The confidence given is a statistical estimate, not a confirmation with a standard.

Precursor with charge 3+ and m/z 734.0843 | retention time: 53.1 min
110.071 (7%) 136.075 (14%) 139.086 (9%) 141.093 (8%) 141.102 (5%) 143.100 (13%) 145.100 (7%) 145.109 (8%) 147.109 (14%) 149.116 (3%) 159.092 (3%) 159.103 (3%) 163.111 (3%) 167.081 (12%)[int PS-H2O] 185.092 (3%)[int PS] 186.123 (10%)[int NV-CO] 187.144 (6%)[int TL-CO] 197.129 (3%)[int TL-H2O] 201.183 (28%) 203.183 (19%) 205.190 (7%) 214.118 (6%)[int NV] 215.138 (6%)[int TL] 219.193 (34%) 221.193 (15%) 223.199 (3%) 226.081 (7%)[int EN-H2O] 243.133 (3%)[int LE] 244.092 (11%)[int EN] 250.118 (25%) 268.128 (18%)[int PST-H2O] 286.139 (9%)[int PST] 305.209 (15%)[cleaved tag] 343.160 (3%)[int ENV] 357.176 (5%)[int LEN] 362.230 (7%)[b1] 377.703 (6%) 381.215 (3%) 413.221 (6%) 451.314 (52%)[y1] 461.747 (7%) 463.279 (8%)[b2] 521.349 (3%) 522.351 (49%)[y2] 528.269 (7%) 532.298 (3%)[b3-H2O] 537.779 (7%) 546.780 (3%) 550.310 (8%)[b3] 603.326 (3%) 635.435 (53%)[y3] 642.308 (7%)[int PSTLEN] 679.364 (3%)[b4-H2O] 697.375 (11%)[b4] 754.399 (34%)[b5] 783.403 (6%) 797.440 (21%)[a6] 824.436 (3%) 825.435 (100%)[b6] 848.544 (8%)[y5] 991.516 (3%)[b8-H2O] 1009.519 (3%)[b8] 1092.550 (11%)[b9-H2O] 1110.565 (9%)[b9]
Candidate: [iTRAQ8plex]-GTSFGAPSTLENVLAK[iTRAQ8plex] 0.99
PTMs: an iTRAQ 8-plex tag on the N-terminus and an iTRAQ 8-plex tag on K16; Elemental formula: C84[13C]14H162N24[15N]2O30; Precursor error: -2.3 ppm; Explained intensity: 64%; Bonds covered: 12 of 15; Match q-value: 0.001; Source protein: glutamate-1-semialdehyde 2,1-aminomutase (PCOR1329_LOCUS13405, A0ABN9QQ86); Stretches of unproven order: P7-S8, L10-E11, N12-V13

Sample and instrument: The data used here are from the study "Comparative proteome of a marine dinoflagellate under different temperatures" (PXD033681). The sample analysed here came from Prorocentrum donghaiense. Enzymatic digestion was performed using trypsin. For these measurements the instrument was Q Exactive and fragmentation was done by HCD.